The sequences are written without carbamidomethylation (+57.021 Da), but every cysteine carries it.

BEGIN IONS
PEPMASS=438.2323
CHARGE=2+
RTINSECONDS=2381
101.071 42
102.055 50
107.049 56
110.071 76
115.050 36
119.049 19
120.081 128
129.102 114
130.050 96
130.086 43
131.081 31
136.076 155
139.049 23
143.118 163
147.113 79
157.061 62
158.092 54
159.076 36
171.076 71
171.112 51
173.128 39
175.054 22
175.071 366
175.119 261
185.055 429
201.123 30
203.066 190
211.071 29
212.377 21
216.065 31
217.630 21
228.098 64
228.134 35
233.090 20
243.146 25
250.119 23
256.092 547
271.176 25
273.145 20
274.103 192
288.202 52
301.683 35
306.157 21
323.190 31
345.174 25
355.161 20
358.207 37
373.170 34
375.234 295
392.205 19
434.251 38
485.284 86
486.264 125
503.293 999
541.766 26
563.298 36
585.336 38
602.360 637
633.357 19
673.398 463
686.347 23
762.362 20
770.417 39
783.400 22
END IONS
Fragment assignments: y1 +R = 175.119 | y2 +L = 288.202 | y3 +S = 375.234 | y4 +Q = 503.293 | y5 +V = 602.360 | y5 2+ = 301.683 | y6 +A = 673.398 | b2 +DS = 203.066 | b3 +A = 274.103 | b4 +V = 373.170 | y1-NH3 = 158.092 | y2-NH3 = 271.176 | y3-NH3 = 358.207 | y4-H2O = 485.284 | y4-NH3 = 486.264 | y4-H2O 2+ = 243.146 | y5-NH3 = 585.336 | b2-H2O = 185.055 | b3-H2O = 256.092 | b4-H2O = 355.161 | a2 = 175.071 | a4 = 345.174 | internal SA-CO = 131.081 | internal AV-CO = 143.118 | internal SA = 159.076 | internal AV = 171.112 | internal SL-CO = 173.128 | internal SL = 201.123 | internal VQ = 228.134 | imm(Q) = 101.071
What it could be:
1. DSAVQSLR	99%
Backbone bonds with an ion: 6 of 7
Observed mass: 874.450 Da
Order not fixed by the main ion series: D1-S2

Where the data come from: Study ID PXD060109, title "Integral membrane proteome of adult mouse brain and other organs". The sample analysed here came from Mus musculus. Sample conditions: genotype: wild type; material: spleen; extract: integral membrane fraction (carbonate-extracted); time: adult. The digest was prepared with trypsin.